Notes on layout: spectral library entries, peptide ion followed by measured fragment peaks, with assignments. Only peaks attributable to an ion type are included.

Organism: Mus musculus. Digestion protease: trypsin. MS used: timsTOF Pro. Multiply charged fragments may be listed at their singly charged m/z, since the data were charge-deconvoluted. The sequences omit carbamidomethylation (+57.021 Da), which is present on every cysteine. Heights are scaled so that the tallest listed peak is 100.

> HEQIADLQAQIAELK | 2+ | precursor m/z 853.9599
267.106 <2> [b2]
395.168 <3> [b3]
428.215 <1> [int QIAD]
460.275 <4> [y4]
468.228 <1> [b8^2]
503.751 <1> [b9^2]
508.252 <3> [b4]
579.289 <3> [b5]
694.315 <5> [b6]
701.420 <1> [y6]
772.456 <3> [y7]
807.398 <1> [b7]
900.510 <2> [y8]
935.457 <2> [b8]
1013.606 <1> [y9]
1128.632 <1> [y10]
1199.669 <1> [y11]
1247.637 <3> [b11]
1312.741 <1> [y12]
1318.676 <3> [b12]
1447.724 <1> [b13]
1706.909 <100> [precursor]
Confidence in the match: 99%

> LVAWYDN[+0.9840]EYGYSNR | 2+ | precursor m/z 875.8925
230.129 <7> [int AW-CO]
258.121 <10> [int AW]
284.194 <18> [b3]
376.193 <13> [y3]
442.279 <26> [a4]
465.172 <12> [int WYD]
470.271 <24> [b4]
536.210 <9> [int AWYD]
539.256 <12> [y4]
596.276 <44> [y5]
633.339 <15> [b5]
748.371 <3> [b6]
759.338 <60> [y6]
760.817 <4> [y12-H2O^2]
761.302 <3> [y12-NH3^2]
888.382 <37> [y7]
1003.413 <64> [y8]
1100.426 <3> [y9-H2O]
1118.439 <100> [y9]
1263.499 <4> [y10-H2O]
1281.503 <87> [y10]
1449.564 <3> [y11-H2O]
1467.578 <46> [y11]
1538.613 <28> [y12]
1637.698 <4> [y13]
Confidence in the match: 99%